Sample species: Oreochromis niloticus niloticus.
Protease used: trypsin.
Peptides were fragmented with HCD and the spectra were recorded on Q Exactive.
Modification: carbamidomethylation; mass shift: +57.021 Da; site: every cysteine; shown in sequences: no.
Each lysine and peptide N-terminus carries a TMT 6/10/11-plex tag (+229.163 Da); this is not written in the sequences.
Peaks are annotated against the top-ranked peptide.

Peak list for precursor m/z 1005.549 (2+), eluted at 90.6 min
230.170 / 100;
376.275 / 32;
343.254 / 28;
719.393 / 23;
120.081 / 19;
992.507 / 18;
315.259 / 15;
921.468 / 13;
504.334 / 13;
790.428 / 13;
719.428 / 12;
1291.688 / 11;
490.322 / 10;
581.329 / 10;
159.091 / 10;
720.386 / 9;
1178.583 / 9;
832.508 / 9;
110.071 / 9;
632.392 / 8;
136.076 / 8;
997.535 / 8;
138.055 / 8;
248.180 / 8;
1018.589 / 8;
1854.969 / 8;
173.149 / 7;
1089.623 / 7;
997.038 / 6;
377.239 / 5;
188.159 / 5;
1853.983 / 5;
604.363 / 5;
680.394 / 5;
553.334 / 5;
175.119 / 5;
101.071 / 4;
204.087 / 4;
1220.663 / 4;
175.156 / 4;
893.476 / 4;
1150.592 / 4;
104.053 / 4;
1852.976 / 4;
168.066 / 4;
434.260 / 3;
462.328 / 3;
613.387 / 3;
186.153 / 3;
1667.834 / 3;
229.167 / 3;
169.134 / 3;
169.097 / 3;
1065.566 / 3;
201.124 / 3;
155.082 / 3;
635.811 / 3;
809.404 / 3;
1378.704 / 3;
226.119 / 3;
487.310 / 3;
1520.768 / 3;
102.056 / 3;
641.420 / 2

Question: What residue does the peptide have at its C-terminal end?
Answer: Lysine, symbol K.

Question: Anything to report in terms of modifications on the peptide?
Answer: Negative.

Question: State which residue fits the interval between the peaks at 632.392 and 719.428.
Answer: A difference of 87.036 is observed; it matches serine (S), residue mass 87.032.

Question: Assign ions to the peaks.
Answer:
376.275	y1+
504.334	y2+
632.392	y3+
719.428	y4+
832.508	y5+
1018.589	y6+
1089.623	y7+
1220.663	y8+
1520.768	y11+
1667.834	y12+
343.254	b1+
490.322	b2+
604.363	b3+
719.393	b4+
790.428	b5+
921.468	b6+
992.507	b7+
1178.583	b8+
1378.704	b10+
487.310	y2-NH3+
315.259	a1+
462.328	a2+
893.476	a6+
1150.592	a8+
997.038	p-NH3++
201.124	internal IS
101.071	imm(Q)
104.053	imm(M)
120.081	imm(F)
159.091	imm(W)
230.170	cleaved tag
997.535	p-NH3++ isotope

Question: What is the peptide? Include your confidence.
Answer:
- LFNDAMAWISQQK (prob. 99%)

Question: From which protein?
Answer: Desmoplakin a (DSP, I3JTG4), residues 187 to 199.